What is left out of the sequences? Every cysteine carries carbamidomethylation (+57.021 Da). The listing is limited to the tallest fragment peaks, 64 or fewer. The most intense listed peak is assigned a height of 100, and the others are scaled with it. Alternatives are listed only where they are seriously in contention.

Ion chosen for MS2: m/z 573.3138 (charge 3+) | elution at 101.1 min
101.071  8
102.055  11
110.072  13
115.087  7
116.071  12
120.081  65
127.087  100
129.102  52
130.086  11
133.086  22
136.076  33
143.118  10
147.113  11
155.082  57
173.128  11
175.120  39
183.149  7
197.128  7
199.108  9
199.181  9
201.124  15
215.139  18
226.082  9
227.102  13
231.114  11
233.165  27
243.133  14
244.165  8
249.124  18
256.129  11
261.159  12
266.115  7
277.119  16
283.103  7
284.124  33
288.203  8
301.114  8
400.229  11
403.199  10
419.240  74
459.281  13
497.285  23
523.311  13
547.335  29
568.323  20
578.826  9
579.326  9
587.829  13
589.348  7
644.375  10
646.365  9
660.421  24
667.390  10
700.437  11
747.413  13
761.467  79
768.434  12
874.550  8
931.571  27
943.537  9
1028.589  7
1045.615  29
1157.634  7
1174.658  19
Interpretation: GPEFLENGITLKPFR 0.99
Modified residues: none
Formula: C80H124N20O22
Theoretical neutral mass: 1716.9199 Da
Share of listed intensity explained: 67%
Ions assigned:
102.06: E immonium
120.08: F immonium
127.09: a2+
155.08: b2+
175.12: y1+
197.13: int. IT-H2O
199.11: int. PE-CO
215.14: int. IT
227.10: int. PE
233.17: int. FL-CO
243.13: int. LE
249.12: int. EF-CO
256.13: a3+
261.16: int. FL
266.12: b3-H2O+
277.12: int. EF
283.10: int. ENG-H2O
284.12: b3+
301.11: int. ENG
419.24: y3+
523.31: y9++
547.34: y4+
578.83: y10-H2O++
579.33: y10-NH3++
587.83: y10++
644.38: y11++
660.42: y5+
761.47: y6+
874.55: y7+
931.57: y8+
1028.59: y9-NH3+
1045.62: y9+
1157.63: y10-NH3+
1174.66: y10+

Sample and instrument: Taxon: Homo sapiens. Conditions of this sample: material: purified centrosomes; extract: centrosome fraction; method: nanoLC-MS/MS, Q Exactive. The peptides come from proteins digested with trypsin. The fragmentation method was HCD.